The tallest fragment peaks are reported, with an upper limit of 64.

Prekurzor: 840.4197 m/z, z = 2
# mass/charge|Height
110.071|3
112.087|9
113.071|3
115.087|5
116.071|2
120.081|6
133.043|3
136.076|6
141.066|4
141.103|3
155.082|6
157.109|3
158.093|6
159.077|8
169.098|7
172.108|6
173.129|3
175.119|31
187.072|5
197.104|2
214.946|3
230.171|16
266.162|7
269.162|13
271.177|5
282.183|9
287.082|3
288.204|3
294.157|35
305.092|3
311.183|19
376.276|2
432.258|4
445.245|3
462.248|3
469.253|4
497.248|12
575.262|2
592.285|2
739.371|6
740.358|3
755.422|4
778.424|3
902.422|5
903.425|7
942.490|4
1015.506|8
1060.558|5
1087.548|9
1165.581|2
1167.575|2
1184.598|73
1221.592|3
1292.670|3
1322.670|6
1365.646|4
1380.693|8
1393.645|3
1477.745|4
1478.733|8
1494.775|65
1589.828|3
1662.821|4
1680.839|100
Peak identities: 175.119: y1 +R; 288.204: y2 +I; 432.258: y4 +GS; 592.285: y5 +C[Carbamidomethyl]; 902.422: y7 +YF; 1015.506: y8 +L; 187.072: b2 +GE; 497.248: b5 +PGR; 778.424: b8 +PAL; 157.109: y1-H2O; 158.093: y1-NH3; 271.177: y2-NH3; 575.262: y5-NH3; 1165.581: y10-H2O; 1322.670: y11-NH3; 159.077: a2; 469.253: a5; 112.087: imm. R-NH3; 120.081: imm. F; 133.043: imm. C(cam); 136.076: imm. Y
Proposed peptide: GEPGRPALYFC[Carbamidomethyl]GSIR
How sure: secure
Mods: carbamidomethylation on C11; Bond coverage: 8 of 14; Protein match: 5-hydroxymethyl-dUMP N-hydrolase (DNPH1, O43598); Protein's organism: Homo sapiens; Precursor neutral mass: 1678.825 Da

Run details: Origin (species): Homo sapiens. Sample details: strain: iPSC line with NKX2-1 GFP and SFTPC tdTomato reporters; material: iPSC-derived alveolar epithelial type 2 cells; genotype: doxycycline-inducible KRAS G12D in AAVS1; extract: whole proteome; tmt mix: doxycycline vs vehicle. Proteolytic enzyme: trypsin. The instrument was Q Exactive HF-X. Fragment m/z values are singly charged equivalents where a charge could be assigned, and as recorded otherwise.